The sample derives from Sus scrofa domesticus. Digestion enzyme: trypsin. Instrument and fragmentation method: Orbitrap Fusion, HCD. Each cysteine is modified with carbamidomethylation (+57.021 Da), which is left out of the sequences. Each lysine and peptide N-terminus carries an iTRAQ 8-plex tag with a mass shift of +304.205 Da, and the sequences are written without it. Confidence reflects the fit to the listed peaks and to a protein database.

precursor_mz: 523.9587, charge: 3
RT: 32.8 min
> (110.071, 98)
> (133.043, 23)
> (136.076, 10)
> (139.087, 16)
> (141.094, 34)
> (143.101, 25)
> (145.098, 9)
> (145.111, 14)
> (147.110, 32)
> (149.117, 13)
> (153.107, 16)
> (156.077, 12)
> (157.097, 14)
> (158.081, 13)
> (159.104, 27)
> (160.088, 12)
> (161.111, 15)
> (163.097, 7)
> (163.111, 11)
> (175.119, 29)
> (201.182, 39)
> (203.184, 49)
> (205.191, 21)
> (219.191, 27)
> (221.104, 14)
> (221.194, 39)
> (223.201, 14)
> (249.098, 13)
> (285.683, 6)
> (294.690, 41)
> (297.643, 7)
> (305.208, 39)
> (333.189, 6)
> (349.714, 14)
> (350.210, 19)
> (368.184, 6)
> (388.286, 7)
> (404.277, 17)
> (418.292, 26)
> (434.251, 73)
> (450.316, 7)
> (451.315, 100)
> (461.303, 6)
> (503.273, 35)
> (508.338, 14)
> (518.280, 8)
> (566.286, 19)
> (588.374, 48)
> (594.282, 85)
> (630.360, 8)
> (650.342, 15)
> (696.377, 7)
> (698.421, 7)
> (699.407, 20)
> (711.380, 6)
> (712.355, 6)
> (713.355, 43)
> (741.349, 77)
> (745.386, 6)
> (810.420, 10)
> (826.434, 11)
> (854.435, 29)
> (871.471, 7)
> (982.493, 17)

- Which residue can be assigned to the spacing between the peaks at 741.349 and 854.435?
  Gap: 113.086 | Match: leucine or isoleucine (L/I) | Residue mass: 113.084

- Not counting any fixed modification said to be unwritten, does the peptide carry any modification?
  No.

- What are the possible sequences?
  ECFLQHK
Confidence in the match: confident

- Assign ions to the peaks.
  451.315 -> y1 +K | 588.374 -> y2 +H | 294.690 -> y2(2+) | 434.251 -> b1 +E | 594.282 -> b2 +C | 741.349 -> b3 +F | 854.435 -> b4 +L | 982.493 -> b5 +Q | 698.421 -> y3-18 | 699.407 -> y3-17 | 350.210 -> y3-17(2+) | 566.286 -> a2 | 713.355 -> a3 | 826.434 -> a4 | 518.280 -> prec-17(3+) | 110.071 -> imm(H) | 133.043 -> imm(C(cam)) | 305.208 -> intact tag

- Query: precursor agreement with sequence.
  m/z calculated: 523.9604. Resulting error: -3.3 ppm.

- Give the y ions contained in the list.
  y1 and y2.

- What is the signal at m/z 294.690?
  Peak at m/z 294.690, assigned y2(2+): the last 2 residues (HK), charge 2+.